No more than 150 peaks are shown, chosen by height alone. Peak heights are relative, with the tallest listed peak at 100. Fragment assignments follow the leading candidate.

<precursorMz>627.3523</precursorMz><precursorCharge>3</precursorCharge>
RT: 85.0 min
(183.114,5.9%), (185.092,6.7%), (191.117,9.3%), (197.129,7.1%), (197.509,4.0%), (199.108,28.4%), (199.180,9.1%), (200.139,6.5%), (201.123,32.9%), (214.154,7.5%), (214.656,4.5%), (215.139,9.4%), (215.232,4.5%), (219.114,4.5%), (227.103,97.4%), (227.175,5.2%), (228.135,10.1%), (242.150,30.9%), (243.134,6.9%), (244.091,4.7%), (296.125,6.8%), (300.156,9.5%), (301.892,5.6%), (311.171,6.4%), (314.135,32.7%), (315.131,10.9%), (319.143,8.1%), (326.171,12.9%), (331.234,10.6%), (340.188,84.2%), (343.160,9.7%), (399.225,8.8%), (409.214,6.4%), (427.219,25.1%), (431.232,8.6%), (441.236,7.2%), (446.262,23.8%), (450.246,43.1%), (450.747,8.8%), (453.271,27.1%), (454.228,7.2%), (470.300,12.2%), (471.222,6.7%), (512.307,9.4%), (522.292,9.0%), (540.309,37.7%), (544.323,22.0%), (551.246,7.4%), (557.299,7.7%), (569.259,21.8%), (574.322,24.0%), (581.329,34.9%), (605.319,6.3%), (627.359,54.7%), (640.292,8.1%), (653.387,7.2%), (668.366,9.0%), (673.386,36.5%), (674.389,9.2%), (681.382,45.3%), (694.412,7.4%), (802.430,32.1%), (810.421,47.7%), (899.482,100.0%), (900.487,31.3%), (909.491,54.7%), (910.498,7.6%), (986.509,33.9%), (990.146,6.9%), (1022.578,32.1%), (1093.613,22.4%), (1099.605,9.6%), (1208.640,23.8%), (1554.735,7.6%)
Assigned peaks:
331.234 y3 +ALK
446.262 y4 +D
574.322 y5 +Q
673.386 y6 +V
802.430 y7 +E
899.482 y8 +P
450.246 y8^2
986.509 y9 +S
1099.605 y10 +I
201.123 b2 +IS
427.219 b4 +PE
540.309 b5 +L
653.387 b6 +L
557.299 y5-NH3
441.236 y8-H2O^2
605.319 y11-H2O^2
183.114 b2-H2O
409.214 b4-H2O
522.292 b5-H2O
399.225 a4
512.307 a5
296.125 internal SPE-H2O
300.156 internal DAL
314.135 internal SPE
315.131 internal QDA
326.171 internal PEV
340.188 internal PEL
343.160 internal VQD
453.271 internal PELL
454.228 internal PEVQ
569.259 internal PEVQD
581.329 internal PELLQ
640.292 internal PEVQDA
694.412 internal PELLQI
450.747 y8^2 isotope
674.389 y6 isotope
900.487 y8 isotope
Possible peptides:
1) ISPELLQISPEVQDALK (prob. 0.99)
Mods: none
Chemical formula: C84H142N20O28
Calculated monoisotopic mass: 1879.0302 Da
Precursor error: +2.6 ppm
Intensity explained: 55%
Backbone bonds with an ion: 12 of 16
Precursor neutral mass: 1879.035 Da
Order not shown by the fragments: I1-S2, P3-E4, A15-K17

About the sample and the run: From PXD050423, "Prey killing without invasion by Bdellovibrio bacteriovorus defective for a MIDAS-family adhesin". Proteomics of empty E. coli prey bdelloplasts left after predation by a Bdellovibrio bacteriovorus mutant lacking the MIDAS adhesin gene bd0875. The aim was to show that predator proteins secreted during failed invasion remain in the dead prey. A single enriched sample was analysed. The sample: organism: Escherichia coli prey with Bdellovibrio bacteriovorus predator; strain: B. bacteriovorus HD100 Δbd0875 on E. coli S17-1; material: empty bdelloplasts enriched by Percoll gradient; genotype: predator deletion of bd0875 (MIDAS adhesin). Proteolysis: trypsin. The fragmentation method was HCD, and the measurements were made on Q Exactive.